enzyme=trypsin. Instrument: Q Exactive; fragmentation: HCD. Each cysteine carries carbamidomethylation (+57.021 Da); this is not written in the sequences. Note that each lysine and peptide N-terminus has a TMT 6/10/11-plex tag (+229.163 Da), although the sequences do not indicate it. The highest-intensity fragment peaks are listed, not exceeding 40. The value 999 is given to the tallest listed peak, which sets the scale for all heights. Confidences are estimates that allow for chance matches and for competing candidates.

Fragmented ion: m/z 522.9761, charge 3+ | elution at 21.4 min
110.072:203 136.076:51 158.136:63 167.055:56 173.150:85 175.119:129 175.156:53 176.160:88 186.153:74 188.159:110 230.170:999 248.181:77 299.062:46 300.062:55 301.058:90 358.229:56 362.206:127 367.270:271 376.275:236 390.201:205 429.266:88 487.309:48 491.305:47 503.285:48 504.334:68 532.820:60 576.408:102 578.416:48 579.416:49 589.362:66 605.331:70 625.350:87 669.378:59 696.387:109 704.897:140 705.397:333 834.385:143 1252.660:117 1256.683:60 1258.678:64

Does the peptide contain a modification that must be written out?
No reportable modification.

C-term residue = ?
It is lysine (K).

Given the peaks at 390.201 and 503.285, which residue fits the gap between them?
The gap is 113.084, which matches leucine or isoleucine (L/I), residue mass 113.084.

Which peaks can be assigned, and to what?
* 376.28 = y1+ +K
* 367.27 = y2++ +K
* 532.82 = y5++ +SED
* 589.36 = y6++ +L
* 390.20 = b1+ +C
* 503.29 = b2+ +L
* 834.39 = b5+ +SED
* 362.21 = a1+
* 230.17 = tag ion

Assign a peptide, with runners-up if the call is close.
CLSEDKK
ID confidence: 0.95

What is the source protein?
Cofilin-1 (CFL1, P23528), residues 39 to 45.

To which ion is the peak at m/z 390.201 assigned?
The peak at m/z 390.201 is b1+: the first residue (C), charge 1+.

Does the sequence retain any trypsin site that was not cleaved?
Missed cleavages: 1; C-terminal to K6.

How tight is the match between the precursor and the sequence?
m/z (calc) = 522.9758; error = +0.6 ppm.